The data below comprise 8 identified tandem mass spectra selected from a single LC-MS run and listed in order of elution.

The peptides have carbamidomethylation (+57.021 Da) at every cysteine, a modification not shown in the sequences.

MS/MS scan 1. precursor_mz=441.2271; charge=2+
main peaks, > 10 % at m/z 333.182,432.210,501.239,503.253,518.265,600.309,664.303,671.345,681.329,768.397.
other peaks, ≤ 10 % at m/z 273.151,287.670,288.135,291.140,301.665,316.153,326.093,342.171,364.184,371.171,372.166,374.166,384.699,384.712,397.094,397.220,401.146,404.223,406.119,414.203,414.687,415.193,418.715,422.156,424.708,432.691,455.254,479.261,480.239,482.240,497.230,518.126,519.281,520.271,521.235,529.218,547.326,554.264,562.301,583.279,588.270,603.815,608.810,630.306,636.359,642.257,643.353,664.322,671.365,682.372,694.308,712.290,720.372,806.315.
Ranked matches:
1) SLYNATGR, probability 95%
Identified fragments: 681.329: y6; 518.265: y5; 501.239: y5-NH3; 333.182: y3; 664.303: y6-NH3; 404.223: y4; 364.184: b3

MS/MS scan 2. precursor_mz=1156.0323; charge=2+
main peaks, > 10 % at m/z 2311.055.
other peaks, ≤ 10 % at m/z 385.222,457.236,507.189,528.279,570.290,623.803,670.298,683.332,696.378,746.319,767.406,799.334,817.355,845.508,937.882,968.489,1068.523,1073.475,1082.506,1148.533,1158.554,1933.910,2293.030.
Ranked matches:
1) KAGEAAPAAAETPAEEAPAAETEE, probability 90%
Identified fragments: 2311.055: parent; 746.319: y7; 1933.910: b21; 528.279: b6; 1082.506: b23^2; 1068.523: b12; 507.189: y4; 696.378: b8; 817.355: y8; 767.406: b9; 683.332: b15^2; 799.334: y8-H2O; 457.236: b5

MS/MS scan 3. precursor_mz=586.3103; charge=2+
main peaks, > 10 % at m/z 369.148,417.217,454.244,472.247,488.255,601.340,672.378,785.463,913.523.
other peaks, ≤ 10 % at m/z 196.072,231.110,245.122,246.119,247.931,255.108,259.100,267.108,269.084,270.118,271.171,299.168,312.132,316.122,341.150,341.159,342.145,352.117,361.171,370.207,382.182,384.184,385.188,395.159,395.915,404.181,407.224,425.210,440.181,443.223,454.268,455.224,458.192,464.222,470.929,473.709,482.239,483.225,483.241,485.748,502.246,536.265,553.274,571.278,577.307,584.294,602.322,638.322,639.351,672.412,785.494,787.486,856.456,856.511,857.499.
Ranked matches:
1) GGSGGAIALAGANR, probability 99%
Identified fragments: 672.378: y7; 601.340: y6; 785.463: y8; 488.255: y5; 913.523: y10; 417.217: y4; 369.148: b6-H2O; 553.274: b8-H2O; 571.278: b8; 316.122: b5; 856.511: y9; 482.239: b7-H2O; 577.307: parent-H2O^2; 299.168: internal-GGAI; 259.100: b4; 231.110: a4

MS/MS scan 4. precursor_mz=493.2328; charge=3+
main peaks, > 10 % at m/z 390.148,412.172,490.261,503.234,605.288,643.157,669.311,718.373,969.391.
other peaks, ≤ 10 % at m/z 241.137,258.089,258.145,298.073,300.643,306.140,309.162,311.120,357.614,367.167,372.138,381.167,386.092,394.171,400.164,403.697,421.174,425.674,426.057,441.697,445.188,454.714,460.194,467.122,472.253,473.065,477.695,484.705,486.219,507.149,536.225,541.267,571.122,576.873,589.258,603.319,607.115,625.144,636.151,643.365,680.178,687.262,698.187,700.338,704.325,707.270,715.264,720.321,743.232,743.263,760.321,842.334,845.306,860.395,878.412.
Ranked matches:
1) HHDLPCIDSEVR, probability 99%
Identified fragments: 605.288: y5; 503.234: b4; 718.373: y6; 390.148: b3; 490.261: y4; 878.412: y7; 760.321: b6; 258.089: internal-PC; 300.643: b5^2; 472.253: y4-H2O; 372.138: b3-H2O; 860.395: y7-H2O

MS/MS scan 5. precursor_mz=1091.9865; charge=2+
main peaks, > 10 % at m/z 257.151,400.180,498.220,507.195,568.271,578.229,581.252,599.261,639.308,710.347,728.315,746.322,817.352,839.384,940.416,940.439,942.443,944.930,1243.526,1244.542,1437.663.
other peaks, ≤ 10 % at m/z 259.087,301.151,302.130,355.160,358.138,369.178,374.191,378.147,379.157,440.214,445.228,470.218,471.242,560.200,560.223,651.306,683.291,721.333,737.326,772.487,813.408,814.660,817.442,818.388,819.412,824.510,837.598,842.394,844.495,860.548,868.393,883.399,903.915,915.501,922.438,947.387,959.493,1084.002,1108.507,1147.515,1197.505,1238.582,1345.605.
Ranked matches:
1) AGEAAPAAAETPAEEAPAAETEE, probability 99%
Identified fragments: 746.322: y7; 940.439: b11; 578.229: y5; 507.195: y4; 639.308: b8; 400.180: b5; 817.352: y8; 710.347: b9; 839.384: b10; 1437.663: b16; 568.271: b7; 498.220: internal-PAEEA; 728.315: y7-H2O; 1243.526: y12; 369.178: internal-EAAP; 440.214: internal-PAAAE; 1108.507: b13; 922.438: b11-H2O; 560.223: y5-H2O; 378.147: y3

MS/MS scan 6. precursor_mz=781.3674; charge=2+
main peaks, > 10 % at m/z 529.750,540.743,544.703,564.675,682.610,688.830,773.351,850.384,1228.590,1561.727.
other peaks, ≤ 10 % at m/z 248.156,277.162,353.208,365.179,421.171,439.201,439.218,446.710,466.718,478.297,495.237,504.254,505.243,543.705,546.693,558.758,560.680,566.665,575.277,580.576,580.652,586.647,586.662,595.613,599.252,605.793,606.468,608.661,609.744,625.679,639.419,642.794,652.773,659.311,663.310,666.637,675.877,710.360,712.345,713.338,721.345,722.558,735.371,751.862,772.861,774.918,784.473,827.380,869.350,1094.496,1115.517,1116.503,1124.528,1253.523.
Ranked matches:
1) ADFLGAHDPAQYEK, probability 99%
Identified fragments: 1561.727: parent; 1228.590: y11; 850.384: y7; 529.750: y9^2; 827.380: b8; 1115.517: y10; 605.793: y11-H2O^2; 735.371: y6; 712.345: b7; 439.218: y3; 575.277: b6; 772.861: parent-NH3^2; 504.254: b5

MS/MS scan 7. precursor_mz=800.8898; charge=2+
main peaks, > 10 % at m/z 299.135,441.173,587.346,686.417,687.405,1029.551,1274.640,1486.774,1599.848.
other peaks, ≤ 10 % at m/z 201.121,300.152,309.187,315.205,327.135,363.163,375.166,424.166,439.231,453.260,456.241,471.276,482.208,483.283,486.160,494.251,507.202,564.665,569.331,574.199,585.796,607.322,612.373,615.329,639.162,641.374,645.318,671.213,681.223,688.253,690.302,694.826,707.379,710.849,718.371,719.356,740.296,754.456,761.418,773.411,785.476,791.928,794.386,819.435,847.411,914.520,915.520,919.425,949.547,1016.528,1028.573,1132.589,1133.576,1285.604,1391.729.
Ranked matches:
1) YYNMDQ[Deamidated]VVGQALAK, probability 99%
Identified fragments: 587.346: y6; 441.173: b3; 299.135: a2; 1274.640: y12; 1029.551: y10; 686.417: y7; 327.135: b2; 201.121: y2-NH3; 710.849: y13-NH3^2; 785.476: y8; 719.356: y13^2; 914.520: y9

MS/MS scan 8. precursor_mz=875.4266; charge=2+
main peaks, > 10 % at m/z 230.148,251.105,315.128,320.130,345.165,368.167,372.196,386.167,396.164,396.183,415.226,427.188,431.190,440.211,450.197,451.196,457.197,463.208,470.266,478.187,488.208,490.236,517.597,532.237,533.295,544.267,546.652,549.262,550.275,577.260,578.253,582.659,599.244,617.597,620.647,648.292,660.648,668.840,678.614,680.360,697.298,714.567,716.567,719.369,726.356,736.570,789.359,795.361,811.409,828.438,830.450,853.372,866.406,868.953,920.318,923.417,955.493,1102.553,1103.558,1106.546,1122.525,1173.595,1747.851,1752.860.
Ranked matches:
1) AGADYVAFGAFFPTSTK, probability 99%
Identified fragments: 1173.595: y11; 955.493: y9; 648.292: b7; 478.187: b5; 315.128: b4; 533.295: y5; 680.360: y6; 1102.553: y10; 230.148: y2-H2O; 866.406: parent-H2O^2; 795.361: b8; 923.417: b10; 811.409: y15^2; 577.260: b6; 549.262: a6; 450.197: a5

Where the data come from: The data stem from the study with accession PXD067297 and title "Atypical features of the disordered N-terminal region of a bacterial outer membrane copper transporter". The sample was obtained from Caulobacter vibrioides NA1000. Experimental condition: strain: NA1000; medium: PYE. Digestion of the proteins employed trypsin. Acquired on timsTOF Pro.